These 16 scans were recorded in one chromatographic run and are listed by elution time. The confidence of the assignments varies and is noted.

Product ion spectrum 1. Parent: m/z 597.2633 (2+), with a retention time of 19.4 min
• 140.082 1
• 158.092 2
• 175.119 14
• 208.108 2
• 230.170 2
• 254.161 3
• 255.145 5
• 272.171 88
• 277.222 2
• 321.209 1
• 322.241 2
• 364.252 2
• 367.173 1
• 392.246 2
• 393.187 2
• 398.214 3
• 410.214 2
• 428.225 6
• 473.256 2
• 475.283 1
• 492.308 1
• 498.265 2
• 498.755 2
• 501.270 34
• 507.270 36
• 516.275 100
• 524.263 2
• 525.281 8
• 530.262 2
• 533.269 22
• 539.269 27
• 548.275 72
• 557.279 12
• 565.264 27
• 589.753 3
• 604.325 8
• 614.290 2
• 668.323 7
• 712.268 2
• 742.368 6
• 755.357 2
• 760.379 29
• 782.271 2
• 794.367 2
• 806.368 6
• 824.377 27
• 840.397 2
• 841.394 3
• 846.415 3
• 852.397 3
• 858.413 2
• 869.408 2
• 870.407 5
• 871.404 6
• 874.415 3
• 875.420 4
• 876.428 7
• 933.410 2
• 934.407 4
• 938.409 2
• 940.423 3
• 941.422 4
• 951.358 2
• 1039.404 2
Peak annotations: 158.092 (y1-NH3) | 175.119 (y1) | 254.161 (y2-H2O) | 255.145 (y2-NH3) | 272.171 (y2) | 364.252 (a1) | 392.246 (b1) | 428.225 (y4-H3PO4) | 475.283 (b2-CH4SO) | 548.275 (precursor-H3PO4++) | 565.264 (precursor-CH4SO++) | 604.325 (b3-CH4SO) | 668.323 (b3) | 755.357 (b4) | 824.377 (b5-H3PO4)
Candidate sequences:
1. (tmtpro)-SM(ox)ESS(ph)PR, 0.99

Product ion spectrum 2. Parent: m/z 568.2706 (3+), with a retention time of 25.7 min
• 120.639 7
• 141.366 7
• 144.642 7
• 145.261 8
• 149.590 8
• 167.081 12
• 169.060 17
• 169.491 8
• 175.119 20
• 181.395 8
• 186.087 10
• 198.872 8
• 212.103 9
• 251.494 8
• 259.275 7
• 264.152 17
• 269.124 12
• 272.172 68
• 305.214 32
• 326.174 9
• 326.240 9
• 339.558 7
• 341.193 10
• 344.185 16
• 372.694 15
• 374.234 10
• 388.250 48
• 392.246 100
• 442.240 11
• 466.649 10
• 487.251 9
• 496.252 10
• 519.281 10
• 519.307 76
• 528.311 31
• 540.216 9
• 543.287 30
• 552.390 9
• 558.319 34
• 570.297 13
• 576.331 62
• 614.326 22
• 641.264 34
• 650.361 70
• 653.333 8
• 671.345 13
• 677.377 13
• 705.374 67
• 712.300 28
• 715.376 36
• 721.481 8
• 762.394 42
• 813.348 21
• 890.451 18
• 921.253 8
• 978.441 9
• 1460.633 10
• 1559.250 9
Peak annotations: 175.119 (y1) | 186.087 (internal-GQ) | 272.172 (y2) | 305.214 (cleaved tag) | 341.193 (y3-H3PO4) | 392.246 (b1) | 442.240 (y4-H3PO4) | 540.216 (y4) | 543.287 (y5-H3PO4) | 558.319 (b3-H2O) | 576.331 (b3) | 614.326 (y6-H3PO4) | 641.264 (y5) | 677.377 (a4) | 705.374 (b4) | 712.300 (y6) | 715.376 (y7-H3PO4) | 762.394 (b5) | 813.348 (y7) | 890.451 (b6)
Candidate sequences:
1. (tmtpro)-SPSEGQTATTS(ph)PR, 0.98

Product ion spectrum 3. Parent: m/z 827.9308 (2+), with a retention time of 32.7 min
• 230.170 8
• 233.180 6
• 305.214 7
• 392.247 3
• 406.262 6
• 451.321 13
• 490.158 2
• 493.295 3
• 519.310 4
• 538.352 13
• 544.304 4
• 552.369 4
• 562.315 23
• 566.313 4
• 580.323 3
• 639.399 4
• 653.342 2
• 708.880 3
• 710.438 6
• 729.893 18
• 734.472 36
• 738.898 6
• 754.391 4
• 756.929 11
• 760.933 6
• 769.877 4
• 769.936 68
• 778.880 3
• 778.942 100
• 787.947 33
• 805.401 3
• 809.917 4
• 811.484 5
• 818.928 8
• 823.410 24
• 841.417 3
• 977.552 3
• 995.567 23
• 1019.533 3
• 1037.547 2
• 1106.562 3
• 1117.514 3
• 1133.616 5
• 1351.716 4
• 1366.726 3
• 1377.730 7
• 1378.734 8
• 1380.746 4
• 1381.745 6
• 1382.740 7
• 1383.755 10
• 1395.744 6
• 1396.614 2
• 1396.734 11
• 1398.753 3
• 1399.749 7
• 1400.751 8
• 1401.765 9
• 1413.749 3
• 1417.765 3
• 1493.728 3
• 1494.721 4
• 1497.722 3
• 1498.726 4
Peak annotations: 305.214 (cleaved tag) | 406.262 (b1) | 451.321 (y1) | 493.295 (b2) | 552.369 (y2) | 562.315 (b3-H3PO4) | 639.399 (y3) | 710.438 (y4) | 778.942 (precursor-H3PO4++) | 811.484 (y5) | 818.928 (precursor-H2O++) | 977.552 (y7-H2O) | 995.567 (y7) | 1106.562 (b9-H3PO4)
Candidate sequences:
1. (tmtpro)-TSS(ph)PSTASTK(tmtpro), 0.95

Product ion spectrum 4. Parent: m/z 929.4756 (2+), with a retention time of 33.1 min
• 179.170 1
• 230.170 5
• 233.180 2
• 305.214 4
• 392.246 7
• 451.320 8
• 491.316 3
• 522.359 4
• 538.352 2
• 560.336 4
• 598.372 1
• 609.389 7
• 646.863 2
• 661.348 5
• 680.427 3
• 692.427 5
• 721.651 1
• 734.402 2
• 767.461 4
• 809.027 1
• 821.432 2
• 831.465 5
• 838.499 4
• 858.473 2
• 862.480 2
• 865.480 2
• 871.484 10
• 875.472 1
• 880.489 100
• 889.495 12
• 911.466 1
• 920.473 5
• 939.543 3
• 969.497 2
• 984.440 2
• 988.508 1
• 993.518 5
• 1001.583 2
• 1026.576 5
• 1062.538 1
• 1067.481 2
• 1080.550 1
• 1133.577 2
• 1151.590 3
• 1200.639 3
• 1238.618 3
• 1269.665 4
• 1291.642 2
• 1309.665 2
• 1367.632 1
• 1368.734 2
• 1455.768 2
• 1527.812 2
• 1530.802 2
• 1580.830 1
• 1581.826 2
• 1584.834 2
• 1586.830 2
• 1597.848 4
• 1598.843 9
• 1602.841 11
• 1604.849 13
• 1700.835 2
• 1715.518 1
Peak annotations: 305.214 (cleaved tag) | 392.246 (b1) | 451.320 (y1) | 491.316 (b2) | 522.359 (y2) | 560.336 (b3-H3PO4) | 609.389 (y3) | 680.427 (y4) | 734.402 (b5-H3PO4) | 767.461 (y5) | 821.432 (b6-H3PO4) | 838.499 (y6) | 880.489 (precursor-H3PO4++) | 920.473 (precursor-H2O++) | 939.543 (y7) | 993.518 (b8-H3PO4) | 1026.576 (y8) | 1080.550 (b9-H3PO4) | 1151.590 (b10-H3PO4) | 1200.639 (y10) | 1238.618 (b11-H3PO4) | 1269.665 (y11-H3PO4) | 1309.665 (b12-H3PO4) | 1367.632 (y11) | 1368.734 (y12-H3PO4)
Candidate sequences:
1. (tmtpro)-SVS(ph)SSSTASASAK(tmtpro), 0.95

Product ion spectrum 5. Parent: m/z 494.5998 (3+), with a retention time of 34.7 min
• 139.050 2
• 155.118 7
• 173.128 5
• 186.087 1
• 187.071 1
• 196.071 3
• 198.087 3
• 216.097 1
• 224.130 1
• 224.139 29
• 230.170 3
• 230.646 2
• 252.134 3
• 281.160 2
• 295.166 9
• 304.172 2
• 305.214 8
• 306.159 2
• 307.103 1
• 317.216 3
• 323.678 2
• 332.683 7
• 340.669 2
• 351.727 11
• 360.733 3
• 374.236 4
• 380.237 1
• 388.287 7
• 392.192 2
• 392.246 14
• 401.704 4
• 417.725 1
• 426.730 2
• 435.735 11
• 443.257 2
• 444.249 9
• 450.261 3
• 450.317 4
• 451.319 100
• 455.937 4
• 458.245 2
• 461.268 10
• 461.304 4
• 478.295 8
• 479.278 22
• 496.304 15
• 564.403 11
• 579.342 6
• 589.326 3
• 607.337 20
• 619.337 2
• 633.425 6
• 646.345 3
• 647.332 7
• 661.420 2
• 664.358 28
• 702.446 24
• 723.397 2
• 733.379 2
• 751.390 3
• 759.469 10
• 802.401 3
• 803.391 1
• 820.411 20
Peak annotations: 186.087 (internal-QG) | 198.087 (internal-SQ-H2O) | 216.097 (internal-SQ) | 305.214 (cleaved tag) | 317.216 (y3-H3PO4++) | 360.733 (y4-H3PO4++) | 392.246 (b1) | 451.319 (y1) | 461.268 (b2-H2O) | 479.278 (b2) | 564.403 (y2) | 579.342 (a3) | 589.326 (b3-H2O) | 607.337 (b3) | 633.425 (y3-H3PO4) | 646.345 (b4-H2O) | 647.332 (b4-NH3) | 664.358 (b4) | 723.397 (a5) | 733.379 (b5-H2O) | 751.390 (b5) | 820.411 (b6-H3PO4)
Candidate sequences:
1. (tmtpro)-SSQGSS(ph)LK(tmtpro), 0.99

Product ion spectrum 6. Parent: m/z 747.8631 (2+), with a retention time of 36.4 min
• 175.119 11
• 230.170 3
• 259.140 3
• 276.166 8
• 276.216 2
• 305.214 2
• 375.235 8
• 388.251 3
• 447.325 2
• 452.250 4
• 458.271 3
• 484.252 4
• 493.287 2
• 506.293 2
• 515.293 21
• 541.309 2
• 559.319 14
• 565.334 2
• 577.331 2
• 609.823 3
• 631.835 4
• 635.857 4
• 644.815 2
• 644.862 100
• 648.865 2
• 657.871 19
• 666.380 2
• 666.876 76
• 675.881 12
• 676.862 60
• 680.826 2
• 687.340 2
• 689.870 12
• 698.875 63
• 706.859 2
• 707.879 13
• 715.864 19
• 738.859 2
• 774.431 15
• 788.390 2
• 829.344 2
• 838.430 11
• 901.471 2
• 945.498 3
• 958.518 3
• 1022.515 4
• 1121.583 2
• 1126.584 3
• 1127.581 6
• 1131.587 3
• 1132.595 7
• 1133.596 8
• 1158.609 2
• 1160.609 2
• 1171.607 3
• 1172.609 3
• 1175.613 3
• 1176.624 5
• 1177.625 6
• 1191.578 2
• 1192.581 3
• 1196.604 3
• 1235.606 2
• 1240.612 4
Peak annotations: 175.119 (y1) | 259.140 (y2-NH3) | 276.166 (y2) | 305.214 (cleaved tag) | 375.235 (y3) | 452.250 (b1) | 458.271 (y4-H3PO4) | 559.319 (y5-H3PO4) | 565.334 (b2) | 666.380 (b3) | 698.875 (precursor-H3PO4++) | 715.864 (precursor-CH4SO++) | 738.859 (precursor-H2O++) | 774.431 (b5-CH4SO) | 829.344 (y7) | 838.430 (b5) | 945.498 (y9-H3PO4) | 1022.515 (b7-H3PO4) | 1121.583 (b8-H3PO4)
Candidate sequences:
1. (tmtpro)-M(ox)LTGDTT(ph)VTR, 0.85
2. (tmtpro)-M(ox)LTGDT(ph)TVTR, 0.15
The peaks do not settle the modification site.

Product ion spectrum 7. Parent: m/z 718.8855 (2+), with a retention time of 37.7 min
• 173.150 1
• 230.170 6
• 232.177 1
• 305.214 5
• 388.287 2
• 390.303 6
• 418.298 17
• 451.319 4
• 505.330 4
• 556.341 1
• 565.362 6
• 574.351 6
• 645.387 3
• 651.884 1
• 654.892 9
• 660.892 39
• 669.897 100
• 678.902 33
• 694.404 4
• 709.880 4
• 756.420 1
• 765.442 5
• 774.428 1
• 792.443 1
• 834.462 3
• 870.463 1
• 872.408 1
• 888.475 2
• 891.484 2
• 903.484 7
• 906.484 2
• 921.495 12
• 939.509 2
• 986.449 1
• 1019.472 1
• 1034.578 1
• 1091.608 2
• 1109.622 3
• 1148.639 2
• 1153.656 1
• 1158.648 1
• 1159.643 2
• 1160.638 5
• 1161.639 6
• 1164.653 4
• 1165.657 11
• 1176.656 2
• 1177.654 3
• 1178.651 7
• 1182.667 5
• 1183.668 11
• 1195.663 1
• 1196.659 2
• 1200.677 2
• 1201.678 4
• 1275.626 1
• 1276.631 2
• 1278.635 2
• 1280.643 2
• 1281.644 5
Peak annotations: 305.214 (cleaved tag) | 390.303 (a1) | 418.298 (b1) | 451.319 (y1) | 505.330 (b2) | 565.362 (y2) | 574.351 (b3-H3PO4) | 645.387 (b4-H3PO4) | 669.897 (precursor-H3PO4++) | 694.404 (y3) | 709.880 (precursor-H2O++) | 765.442 (y4) | 774.428 (b5-H3PO4) | 834.462 (y5-H3PO4) | 872.408 (b5) | 888.475 (b6-H3PO4) | 921.495 (y6-H3PO4) | 986.449 (b6) | 1019.472 (y6)
Candidate sequences:
1. (tmtpro)-ISS(ph)AENK(tmtpro), 0.98

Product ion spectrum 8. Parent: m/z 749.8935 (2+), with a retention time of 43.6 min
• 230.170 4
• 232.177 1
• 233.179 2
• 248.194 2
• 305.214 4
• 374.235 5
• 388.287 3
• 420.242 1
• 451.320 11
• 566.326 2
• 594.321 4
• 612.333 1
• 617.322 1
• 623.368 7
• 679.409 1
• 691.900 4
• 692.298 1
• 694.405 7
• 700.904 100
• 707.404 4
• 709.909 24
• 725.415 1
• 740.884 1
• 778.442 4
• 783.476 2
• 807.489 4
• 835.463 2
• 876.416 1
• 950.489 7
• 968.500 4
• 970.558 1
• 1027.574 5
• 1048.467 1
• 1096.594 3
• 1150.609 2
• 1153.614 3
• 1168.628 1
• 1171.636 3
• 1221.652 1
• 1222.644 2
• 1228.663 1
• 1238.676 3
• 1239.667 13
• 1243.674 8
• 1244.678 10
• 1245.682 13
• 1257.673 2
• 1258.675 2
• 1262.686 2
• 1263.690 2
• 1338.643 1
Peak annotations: 305.214 (cleaved tag) | 451.320 (y1) | 594.321 (b3-H3PO4) | 623.368 (y3) | 692.298 (b3) | 694.405 (y4) | 700.904 (precursor-H3PO4++) | 707.404 (b4-H3PO4) | 740.884 (precursor-H2O++) | 778.442 (b5-H3PO4) | 807.489 (y5) | 835.463 (b6-H3PO4) | 876.416 (b5) | 950.489 (b7-H3PO4) | 970.558 (y6) | 1027.574 (y7) | 1048.467 (b7)
Candidate sequences:
1. (tmtpro)-S(ph)GYLAGDK(tmtpro), 0.99

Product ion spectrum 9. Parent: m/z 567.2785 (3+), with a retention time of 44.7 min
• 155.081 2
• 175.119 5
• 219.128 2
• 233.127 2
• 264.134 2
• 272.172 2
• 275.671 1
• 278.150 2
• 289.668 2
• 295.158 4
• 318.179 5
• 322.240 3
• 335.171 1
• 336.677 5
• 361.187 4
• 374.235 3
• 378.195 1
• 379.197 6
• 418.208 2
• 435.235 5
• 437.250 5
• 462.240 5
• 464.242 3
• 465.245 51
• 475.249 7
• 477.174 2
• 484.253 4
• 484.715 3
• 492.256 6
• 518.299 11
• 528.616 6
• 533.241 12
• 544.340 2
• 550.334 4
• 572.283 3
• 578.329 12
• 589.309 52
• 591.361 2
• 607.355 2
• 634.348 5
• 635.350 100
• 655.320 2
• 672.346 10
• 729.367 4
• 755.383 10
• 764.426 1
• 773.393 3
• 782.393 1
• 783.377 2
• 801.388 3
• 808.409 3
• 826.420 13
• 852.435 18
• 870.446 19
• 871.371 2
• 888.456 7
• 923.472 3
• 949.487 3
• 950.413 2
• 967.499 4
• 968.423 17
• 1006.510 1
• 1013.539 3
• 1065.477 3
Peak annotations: 155.081 (internal-GP) | 175.119 (y1) | 295.158 (y5++) | 336.677 (y6-H3PO4++) | 418.208 (y3-NH3) | 435.235 (y3) | 437.250 (a1) | 465.245 (b1) | 477.174 (internal-PPTT(ph)) | 484.253 (y9-H3PO4++) | 484.715 (y8++) | 492.256 (y4) | 533.241 (y9++) | 550.334 (a2) | 572.283 (y5-NH3) | 578.329 (b2) | 589.309 (y5) | 607.355 (a3) | 635.350 (b3) | 672.346 (y6-H3PO4) | 773.393 (y7-H3PO4) | 870.446 (y8-H3PO4) | 871.371 (y7) | 950.413 (y8-H2O) | 967.499 (y9-H3PO4) | 968.423 (y8) | 1013.539 (b7-H3PO4) | 1065.477 (y9)
Candidate sequences:
1. (tmtpro)-C(cam)LGPPTT(ph)PGPYR, 0.98

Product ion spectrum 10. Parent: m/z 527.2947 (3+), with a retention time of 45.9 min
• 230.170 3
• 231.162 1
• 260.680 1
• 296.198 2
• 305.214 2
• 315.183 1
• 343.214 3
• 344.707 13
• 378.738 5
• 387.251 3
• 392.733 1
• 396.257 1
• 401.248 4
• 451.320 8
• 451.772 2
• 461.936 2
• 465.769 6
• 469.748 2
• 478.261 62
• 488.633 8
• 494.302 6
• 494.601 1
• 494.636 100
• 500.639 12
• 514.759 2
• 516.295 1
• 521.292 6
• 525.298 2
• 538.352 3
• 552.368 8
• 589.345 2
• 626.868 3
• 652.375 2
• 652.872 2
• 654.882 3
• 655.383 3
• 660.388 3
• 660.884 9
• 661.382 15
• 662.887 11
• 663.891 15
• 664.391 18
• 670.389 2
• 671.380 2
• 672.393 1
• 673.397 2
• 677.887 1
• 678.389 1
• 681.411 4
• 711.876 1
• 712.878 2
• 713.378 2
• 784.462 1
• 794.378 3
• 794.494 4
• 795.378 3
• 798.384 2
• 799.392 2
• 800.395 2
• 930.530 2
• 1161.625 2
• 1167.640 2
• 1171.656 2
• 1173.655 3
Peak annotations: 231.162 (b1++) | 305.214 (cleaved tag) | 344.707 (b4-H3PO4++) | 401.248 (b5-H3PO4++) | 451.320 (y1) | 465.769 (b6-H3PO4++) | 494.636 (precursor-H3PO4+++) | 514.759 (b6++) | 516.295 (b7-H3PO4++) | 521.292 (precursor-H2O+++) | 552.368 (y2) | 681.411 (y3) | 794.494 (y4) | 930.530 (b6-H3PO4)
Candidate sequences:
1. (tmtpro)-RSAS(ph)LETK(tmtpro), 0.80
2. (tmtpro)-RS(ph)ASLETK(tmtpro), 0.15
The peaks do not settle the modification site.

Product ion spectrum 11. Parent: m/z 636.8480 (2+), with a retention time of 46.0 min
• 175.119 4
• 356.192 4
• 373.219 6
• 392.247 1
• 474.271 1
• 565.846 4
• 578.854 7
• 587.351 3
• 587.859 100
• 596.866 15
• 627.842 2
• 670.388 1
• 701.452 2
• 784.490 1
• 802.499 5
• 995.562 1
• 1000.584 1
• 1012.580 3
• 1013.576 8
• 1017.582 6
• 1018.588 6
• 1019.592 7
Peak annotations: 175.119 (y1) | 356.192 (y3-NH3) | 373.219 (y3) | 392.247 (b1) | 474.271 (y4) | 587.351 (y5) | 587.859 (precursor-H3PO4++) | 627.842 (precursor-H2O++) | 670.388 (y6-H3PO4) | 701.452 (b4-H3PO4) | 802.499 (b5-H3PO4)
Candidate sequences:
1. (tmtpro)-SLT(ph)LTPTR, 0.95

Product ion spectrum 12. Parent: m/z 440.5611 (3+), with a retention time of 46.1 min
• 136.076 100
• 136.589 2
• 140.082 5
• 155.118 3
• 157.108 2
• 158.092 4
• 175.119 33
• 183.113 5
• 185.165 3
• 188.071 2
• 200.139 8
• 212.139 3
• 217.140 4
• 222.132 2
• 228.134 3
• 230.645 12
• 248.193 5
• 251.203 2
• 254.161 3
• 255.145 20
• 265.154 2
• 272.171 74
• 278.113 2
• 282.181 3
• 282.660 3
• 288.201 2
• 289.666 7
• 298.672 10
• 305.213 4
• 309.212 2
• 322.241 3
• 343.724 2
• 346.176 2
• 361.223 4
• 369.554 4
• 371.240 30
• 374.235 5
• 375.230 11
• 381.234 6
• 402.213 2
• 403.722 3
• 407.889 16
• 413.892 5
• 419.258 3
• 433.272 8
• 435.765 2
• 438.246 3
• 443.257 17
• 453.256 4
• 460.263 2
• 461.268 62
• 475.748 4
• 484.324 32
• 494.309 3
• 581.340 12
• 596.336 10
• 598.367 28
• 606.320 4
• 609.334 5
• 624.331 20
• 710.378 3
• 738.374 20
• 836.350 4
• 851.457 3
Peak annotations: 136.076 (imm(Y)) | 136.589 (y2++) | 157.108 (y1-H2O) | 158.092 (y1-NH3) | 175.119 (y1) | 200.139 (internal-NL-CO) | 228.134 (internal-NL) | 254.161 (y2-H2O) | 255.145 (y2-NH3) | 272.171 (y2) | 278.113 (internal-YN) | 305.213 (cleaved tag) | 371.240 (y3) | 461.268 (b2-H3PO4) | 484.324 (y4) | 581.340 (y5-NH3) | 598.367 (y5) | 624.331 (b3-H3PO4) | 738.374 (b4-H3PO4) | 836.350 (b4) | 851.457 (b5-H3PO4)
Candidate sequences:
1. (tmtpro)-S(ph)SYNLVPR, 0.80
2. (tmtpro)-SS(ph)YNLVPR, 0.20
The peaks do not settle the modification site.

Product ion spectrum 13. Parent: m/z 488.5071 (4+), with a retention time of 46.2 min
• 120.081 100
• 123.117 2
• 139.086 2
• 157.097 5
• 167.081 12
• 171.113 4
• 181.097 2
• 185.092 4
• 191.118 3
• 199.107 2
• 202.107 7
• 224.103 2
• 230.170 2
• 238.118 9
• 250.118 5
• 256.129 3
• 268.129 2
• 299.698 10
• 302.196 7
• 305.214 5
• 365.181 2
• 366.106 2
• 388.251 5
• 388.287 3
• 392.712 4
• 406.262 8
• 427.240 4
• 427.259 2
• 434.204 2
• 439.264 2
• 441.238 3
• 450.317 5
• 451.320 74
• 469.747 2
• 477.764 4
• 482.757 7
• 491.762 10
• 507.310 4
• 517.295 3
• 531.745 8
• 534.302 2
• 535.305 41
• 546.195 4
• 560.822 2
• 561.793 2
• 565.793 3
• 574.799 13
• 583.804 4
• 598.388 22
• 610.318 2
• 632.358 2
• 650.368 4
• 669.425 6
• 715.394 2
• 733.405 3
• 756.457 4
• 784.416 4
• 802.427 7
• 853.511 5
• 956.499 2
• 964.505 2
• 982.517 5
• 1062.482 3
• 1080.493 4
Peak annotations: 120.081 (imm(F)) | 157.097 (internal-PS-CO) | 167.081 (internal-PS-H2O) | 171.113 (internal-PT-CO) | 181.097 (internal-PT-H2O) | 185.092 (internal-PS) | 199.107 (internal-PT) | 238.118 (internal-PSA-H2O) | 256.129 (internal-PSA) | 299.698 (y2++) | 305.214 (cleaved tag) | 366.106 (internal-PTS(ph)) | 406.262 (b1) | 427.259 (y5++) | 451.320 (y1) | 507.310 (a2) | 517.295 (b2-H2O) | 535.305 (b2) | 560.822 (y8-H3PO4++) | 598.388 (y2) | 632.358 (b3) | 669.425 (y3) | 715.394 (b4-H2O) | 733.405 (b4) | 756.457 (y4) | 802.427 (b5-H3PO4) | 853.511 (y5) | 1080.493 (b7-H2O)
Candidate sequences:
1. (tmtpro)-TEPTS(ph)PTPSAFK(tmtpro), 0.98

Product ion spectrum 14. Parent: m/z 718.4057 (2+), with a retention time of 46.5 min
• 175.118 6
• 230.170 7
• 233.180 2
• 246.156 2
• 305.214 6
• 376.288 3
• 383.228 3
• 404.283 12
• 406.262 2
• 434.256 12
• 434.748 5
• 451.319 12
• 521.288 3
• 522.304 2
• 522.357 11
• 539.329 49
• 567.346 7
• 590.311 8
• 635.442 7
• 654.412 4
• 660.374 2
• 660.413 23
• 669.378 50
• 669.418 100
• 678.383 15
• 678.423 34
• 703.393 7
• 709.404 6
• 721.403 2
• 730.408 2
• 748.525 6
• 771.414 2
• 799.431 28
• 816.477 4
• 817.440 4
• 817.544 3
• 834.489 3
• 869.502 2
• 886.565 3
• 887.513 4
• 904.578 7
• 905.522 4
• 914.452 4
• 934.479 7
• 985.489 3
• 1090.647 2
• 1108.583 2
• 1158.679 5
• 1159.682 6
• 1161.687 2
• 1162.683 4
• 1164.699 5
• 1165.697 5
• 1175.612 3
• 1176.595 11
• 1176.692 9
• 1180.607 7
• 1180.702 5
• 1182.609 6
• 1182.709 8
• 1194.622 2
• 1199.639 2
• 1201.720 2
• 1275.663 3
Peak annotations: 305.214 (cleaved tag) | 406.262 (a1) | 434.256 (b1) | 451.319 (y1) | 521.288 (b2) | 522.357 (y2) | 590.311 (b3-H3PO4) | 635.442 (y3) | 669.418 (precursor-H3PO4++) | 703.393 (b4-H3PO4) | 709.404 (precursor-H2O++) | 748.525 (y4) | 816.477 (b5-H3PO4) | 817.544 (y5-H3PO4) | 887.513 (b6-H3PO4) | 904.578 (y6-H3PO4) | 914.452 (b5) | 985.489 (b6)
Candidate sequences:
1. (tmtpro)-ESS(ph)ILAK(tmtpro), 0.50
2. (tmtpro)-ESS(ph)LLAK(tmtpro), 0.50
The I/L forms fit the peaks equally well.

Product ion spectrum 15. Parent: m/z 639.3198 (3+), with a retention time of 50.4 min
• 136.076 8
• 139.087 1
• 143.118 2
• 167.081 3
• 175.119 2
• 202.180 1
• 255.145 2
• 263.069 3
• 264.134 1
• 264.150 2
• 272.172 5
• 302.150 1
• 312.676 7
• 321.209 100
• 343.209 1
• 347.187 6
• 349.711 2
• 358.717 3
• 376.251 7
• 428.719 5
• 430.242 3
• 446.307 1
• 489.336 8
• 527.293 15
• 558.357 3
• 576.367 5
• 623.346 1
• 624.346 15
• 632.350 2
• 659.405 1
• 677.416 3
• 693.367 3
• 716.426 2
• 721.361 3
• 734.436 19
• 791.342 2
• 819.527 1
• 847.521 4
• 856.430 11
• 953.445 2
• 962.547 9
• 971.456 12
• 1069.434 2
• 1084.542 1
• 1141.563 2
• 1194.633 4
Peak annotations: 136.076 (imm(Y)) | 175.119 (y1) | 255.145 (y2-NH3) | 264.150 (y5++) | 272.172 (y2) | 312.676 (y6++) | 343.209 (y3) | 347.187 (y7-H3PO4++) | 376.251 (b1) | 428.719 (y8-H3PO4++) | 430.242 (y4) | 489.336 (b2) | 527.293 (y5) | 558.357 (b3-H2O) | 576.367 (b3) | 624.346 (y6) | 659.405 (b4-H2O) | 677.416 (b4) | 693.367 (y7-H3PO4) | 716.426 (b5-H2O) | 734.436 (b5) | 791.342 (y7) | 819.527 (a6) | 847.521 (b6) | 856.430 (y8-H3PO4) | 962.547 (b7) | 971.456 (y9-H3PO4) | 1069.434 (y9) | 1084.542 (y10-H3PO4) | 1141.563 (y11-H3PO4) | 1194.633 (b9-H3PO4)
Candidate sequences:
1. (tmtpro)-ALSTGLDYS(ph)PPSAPR, 0.99

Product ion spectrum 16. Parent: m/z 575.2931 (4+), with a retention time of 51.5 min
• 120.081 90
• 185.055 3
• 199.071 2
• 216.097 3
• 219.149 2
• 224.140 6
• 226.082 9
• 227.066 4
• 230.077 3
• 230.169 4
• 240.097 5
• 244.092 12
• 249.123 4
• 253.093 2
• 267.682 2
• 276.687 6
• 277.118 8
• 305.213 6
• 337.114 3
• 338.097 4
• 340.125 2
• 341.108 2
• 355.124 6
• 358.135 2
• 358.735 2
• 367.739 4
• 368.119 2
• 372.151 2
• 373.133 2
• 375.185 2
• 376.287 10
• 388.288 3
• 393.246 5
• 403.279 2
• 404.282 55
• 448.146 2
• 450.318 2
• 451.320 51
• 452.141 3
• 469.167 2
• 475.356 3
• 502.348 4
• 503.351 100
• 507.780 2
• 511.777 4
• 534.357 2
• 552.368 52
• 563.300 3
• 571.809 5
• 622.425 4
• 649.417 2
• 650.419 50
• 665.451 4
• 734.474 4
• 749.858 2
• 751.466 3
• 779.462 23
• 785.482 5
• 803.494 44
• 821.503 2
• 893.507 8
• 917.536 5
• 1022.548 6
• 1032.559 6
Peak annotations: 120.081 (imm(F)) | 216.097 (internal-EN-CO) | 226.082 (internal-EN-H2O) | 230.077 (internal-DN) | 244.092 (internal-EN) | 249.123 (internal-FE-CO) | 267.682 (y2-H2O++) | 276.687 (y2++) | 277.118 (internal-FE) | 305.213 (cleaved tag) | 355.124 (internal-ENE-H2O) | 358.135 (internal-QDN) | 367.739 (y4-H3PO4++) | 368.119 (internal-SS(ph)L) | 372.151 (internal-NEQ) | 373.133 (internal-ENE) | 376.287 (a1) | 404.282 (b1) | 451.320 (y1) | 469.167 (internal-SS(ph)LT) | 475.356 (a2) | 503.351 (b2) | 534.357 (y2-H2O) | 552.368 (y2) | 622.425 (a3) | 650.419 (b3) | 665.451 (y3) | 734.474 (y4-H3PO4) | 751.466 (a4) | 779.462 (b4) | 821.503 (y5-H3PO4) | 893.507 (b5) | 1022.548 (b6)
Candidate sequences:
1. (tmtpro)-VVFENEQDNSS(ph)LTK(tmtpro), 0.95

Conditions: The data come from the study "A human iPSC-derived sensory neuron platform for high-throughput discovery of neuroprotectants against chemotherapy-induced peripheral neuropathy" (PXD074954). Sampled organism(s): Homo sapiens. The study builds a human iPSC-derived sensory neuron model of paclitaxel-induced axon degeneration and screens kinase inhibitors for neuroprotection, identifying STE20 kinases (MAP4K4, MINK1, TNIK) as targets. This dataset holds the 24 high-pH reversed-phase fractions of one TMTpro 18plex phosphoproteome multiplex, in which the compared conditions are mixed within each run. SDS lysis, reduction/alkylation, methanol/chloroform precipitation, Lys-C/trypsin digestion, Fe-NTA phosphopeptide enrichment, TMTpro 18plex labelling, high-pH reversed-phase fractionation into 24 fractions, LC-MS/MS on Orbitrap Ascend. Experimental condition: run type: fraction series; extract: Fe-NTA phosphopeptide enrichment; fraction: 20. Cleaved with trypsin. Spectra from Orbitrap Ascend, fragmentation method HCD.